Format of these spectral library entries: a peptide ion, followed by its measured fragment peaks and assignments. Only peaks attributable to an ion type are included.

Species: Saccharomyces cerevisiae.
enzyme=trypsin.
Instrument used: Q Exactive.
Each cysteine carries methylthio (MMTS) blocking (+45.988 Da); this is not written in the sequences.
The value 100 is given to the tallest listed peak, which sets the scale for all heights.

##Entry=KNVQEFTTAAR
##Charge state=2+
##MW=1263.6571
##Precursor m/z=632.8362
        peak          M/Z    INTENSITY   assignment
           1       101.11         14.3         a_1+
           2       175.12         58.3         y_1+
           3       226.12         42.1     b_2-NH3+
           4       243.14         16.1         b_2+
           5       324.20         14.5     b_3-H2O+
           6       342.21         15.0         b_3+
           7       519.28         19.9         y_5+
           8       666.35         75.4         y_6+
           9       795.40         87.6         y_7+
          10       923.45         82.0         y_8+
          11      1022.53        100.0         y_9+
          12      1136.56         89.2        y_10+
Chance of being right: 99%

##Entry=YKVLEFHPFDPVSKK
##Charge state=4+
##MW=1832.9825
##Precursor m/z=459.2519
        peak          M/Z    INTENSITY   assignment
           1       129.10        100.0     y_1-H2O+
           2       130.09         11.0     y_1-NH3+
           3       136.08         39.5       imm(Y)
           4       147.11         17.3         y_1+
           5       275.14          5.1     b_2-NH3+
           6       275.21          5.0         y_2+
           7       279.68          7.2        y_5++
           8       292.16         14.0         b_2+
           9       360.15          9.9     int(PFD)
          10       362.24         29.1         y_3+
          11       391.23          5.7         b_3+
          12       412.25          2.2    int(PVSK)
          13       414.18          8.3     int(EFH)
          14       443.29          4.5     y_4-H2O+
          15       461.31          9.0         y_4+
          16       497.21          2.3    int(HPFD)
          17       499.26          2.3    b_8-NH3++
          18       527.26          4.3    int(LEFH)
          19       558.36         16.9         y_5+
          20       638.82          6.0       b_10++
          21       639.32          7.2   b_10++ M+1
          22       771.40          7.2   b_13-H2O++
          23       917.50         15.9  precursor++
Chance of being right: 99%

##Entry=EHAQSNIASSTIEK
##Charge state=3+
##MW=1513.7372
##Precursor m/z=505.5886
        peak          M/Z    INTENSITY   assignment
           1       110.07         24.5       imm(H)
           2       129.10         83.2     y_1-H2O+
           3       130.09         24.1     y_1-NH3+
           4       147.11         46.1         y_1+
           5       249.10         16.0     b_2-H2O+
           6       258.15         17.8     y_2-H2O+
           7       267.11         31.7         b_2+
           8       276.15         22.3         y_2+
           9       389.24         11.8         y_3+
          10       448.19         20.2     b_4-H2O+
          11       466.20         28.0         b_4+
          12       535.22         17.8     b_5-H2O+
          13       553.23          8.9         b_5+
          14       577.32         27.8         y_5+
          15       649.27         50.3     b_6-H2O+
          16       664.35        100.0         y_6+
          17       667.28         76.0         b_6+
          18       735.39         89.1         y_7+
          19       780.36         24.1         b_7+
Chance of being right: 99%

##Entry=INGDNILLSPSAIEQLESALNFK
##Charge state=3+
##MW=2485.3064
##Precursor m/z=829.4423
        peak          M/Z    INTENSITY   assignment
           1       185.09         10.8      int(SP)
           2       228.13         12.9         b_2+
           3       238.12         14.1 int(PSA-H2O)
           4       256.13         16.9     int(PSA)
           5       294.18         48.8         y_2+
           6       341.22         17.5     int(NIL)
           7       343.16          9.3     int(DNI)
           8       369.21         12.6    int(PSAI)
           9       371.19         12.6     int(IEQ)
          10       408.22         51.4         y_3+
          11       498.25          9.6   int(PSAIE)
          12       514.22         14.6         b_5+
          13       521.31         26.9         y_4+
          14       592.34         33.7         y_5+
          15       610.28         32.3     b_6-NH3+
          16       627.30         47.6         b_6+
          17       679.38         64.2         y_6+
          18       723.36         34.7     b_7-NH3+
          19       740.39         36.7         b_7+
          20       808.42        100.0         y_7+
          21       836.45         14.8     b_8-NH3+
          22       853.48         14.5         b_8+
          23       921.48         55.7         y_8+
          24       922.50         61.1     b_9-H2O+
          25       923.48         12.6     b_9-NH3+
          26      1032.53         31.2     y_9-NH3+
          27      1049.55         38.7         y_9+
          28      1161.57         13.2    y_10-NH3+
          29      1178.60         72.5        y_10+
          30      1449.74         12.0        y_13+
Chance of being right: 99%

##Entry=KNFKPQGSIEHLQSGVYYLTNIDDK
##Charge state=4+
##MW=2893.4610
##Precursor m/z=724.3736
        peak          M/Z    INTENSITY   assignment
           1       201.12          5.3      int(SI)
           2       216.10         13.5      int(QS)
           3       226.12         14.2     b_2-NH3+
           4       228.13          5.4      int(NI)
           5       242.15          4.5      int(LQ)
           6       244.13          4.9     y_2-H2O+
           7       262.14         28.1         y_2+
           8       299.14         18.8   int(YY-CO)
           9       327.13          7.4      int(YY)
          10       329.18          6.5     int(LQS)
          11       373.18          4.8     b_3-NH3+
          12       377.17         17.2         y_3+
          13       390.21          5.2         b_3+
          14       490.25         17.4         y_4+
          15       503.27          5.3      b_13+++
          16       518.31          4.5         b_4+
          17       551.29         18.9      b_15+++
          18       565.30          7.4       b_10++
          19       604.29         35.7         y_5+
          20       633.83         18.9       b_11++
          21       688.30          4.4     y_6-NH3+
          22       690.37          6.3       b_12++
          23       705.34        100.0         y_6+
          24       797.92          5.5       b_14++
          25       800.42          5.6     y_7-H2O+
          26       817.92          4.5   b_15-NH3++
          27       818.42         82.6         y_7+
          28       826.43         13.4       b_15++
          29       867.45          6.1   b_16-NH3++
          30       875.96         40.0       b_16++
          31       957.49         30.8       b_17++
          32       981.49         52.4         y_8+
          33      1129.59          6.0        b_10+
          34      1144.54         30.4         y_9+
          35      1300.63          5.8        y_11+
          36      1387.66          6.8        y_12+
Chance of being right: 99%